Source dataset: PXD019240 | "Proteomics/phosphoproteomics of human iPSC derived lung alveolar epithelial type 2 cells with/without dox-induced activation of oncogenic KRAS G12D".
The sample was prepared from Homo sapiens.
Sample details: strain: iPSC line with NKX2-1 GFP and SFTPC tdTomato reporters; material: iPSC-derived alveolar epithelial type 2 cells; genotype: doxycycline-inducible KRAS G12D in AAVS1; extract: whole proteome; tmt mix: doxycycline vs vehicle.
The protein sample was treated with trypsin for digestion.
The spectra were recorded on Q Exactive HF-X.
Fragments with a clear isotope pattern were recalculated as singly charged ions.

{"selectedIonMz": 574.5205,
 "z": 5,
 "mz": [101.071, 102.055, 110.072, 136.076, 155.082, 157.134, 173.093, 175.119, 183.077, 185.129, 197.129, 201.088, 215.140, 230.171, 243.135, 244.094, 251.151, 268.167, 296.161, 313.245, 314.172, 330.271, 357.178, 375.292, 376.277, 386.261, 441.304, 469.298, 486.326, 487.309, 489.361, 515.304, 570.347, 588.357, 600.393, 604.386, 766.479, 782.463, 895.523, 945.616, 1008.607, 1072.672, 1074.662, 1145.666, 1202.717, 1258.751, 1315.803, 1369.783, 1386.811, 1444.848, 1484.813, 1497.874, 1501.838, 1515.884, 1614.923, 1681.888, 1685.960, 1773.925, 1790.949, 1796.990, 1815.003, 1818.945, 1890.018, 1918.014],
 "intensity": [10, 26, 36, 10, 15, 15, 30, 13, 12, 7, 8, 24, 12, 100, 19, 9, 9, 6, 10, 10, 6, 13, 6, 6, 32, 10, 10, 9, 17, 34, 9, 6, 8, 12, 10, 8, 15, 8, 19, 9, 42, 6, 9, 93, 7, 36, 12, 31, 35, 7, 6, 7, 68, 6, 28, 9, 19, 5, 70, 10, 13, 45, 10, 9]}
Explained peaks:
376.277 → y1+ +K[TMT6plex]
489.361 → y2+ +I
604.386 → y3+ +D
1681.888 → b10+
1818.945 → b11+ +H
1918.014 → b12+ +V
1790.949 → a11+
1890.018 → a12+
102.055 → E immonium
110.072 → H immonium
136.076 → Y immonium
230.171 → whole tag
First choice: MLK[TMT6plex]DK[TMT6plex]FNEC[Carbamidomethyl]GHVLYADIK[TMT6plex] (75%)
Precursor neutral mass: 2867.566 Da